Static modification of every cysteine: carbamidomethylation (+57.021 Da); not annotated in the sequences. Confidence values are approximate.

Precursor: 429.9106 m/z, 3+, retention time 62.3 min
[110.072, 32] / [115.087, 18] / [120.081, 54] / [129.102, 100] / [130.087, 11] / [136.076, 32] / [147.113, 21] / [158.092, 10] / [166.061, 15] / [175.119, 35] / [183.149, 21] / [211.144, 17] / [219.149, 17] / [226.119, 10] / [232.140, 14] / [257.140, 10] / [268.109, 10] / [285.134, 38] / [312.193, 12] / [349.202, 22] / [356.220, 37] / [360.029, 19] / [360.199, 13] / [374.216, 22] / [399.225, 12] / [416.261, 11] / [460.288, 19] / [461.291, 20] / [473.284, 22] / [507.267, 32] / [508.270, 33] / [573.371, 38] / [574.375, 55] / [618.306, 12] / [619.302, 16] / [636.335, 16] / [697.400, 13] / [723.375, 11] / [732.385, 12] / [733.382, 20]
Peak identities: 175.12: y_1, 374.22: y_3, 473.28: y_4, 636.34: y_5, 723.38: y_6, 158.09: y_1-NH3, 507.27: y_9-NH3^2, 399.23: b_7-H2O^2, 136.08: imm(Y)
Ranking:
- TRPPLSYVAQR (confidence 99%)
Formula: C57H94N18O16 | Calculated mass: 1286.7095 Da | Error: +0.4 ppm | Matched intensity: 21% | Bond coverage: 5 of 10 | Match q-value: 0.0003 | Organism: Mus musculus | Neutral mass: 1286.710 Da | Order not shown by the fragments: T1-L5, A9-Q10

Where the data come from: In terms of species, the sample is from Mus musculus. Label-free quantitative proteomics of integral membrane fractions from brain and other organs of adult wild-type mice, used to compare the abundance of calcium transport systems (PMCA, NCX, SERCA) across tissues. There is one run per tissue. Sample conditions: genotype: wild type; material: spleen; extract: integral membrane fraction (carbonate-extracted); time: adult. The protease here was trypsin.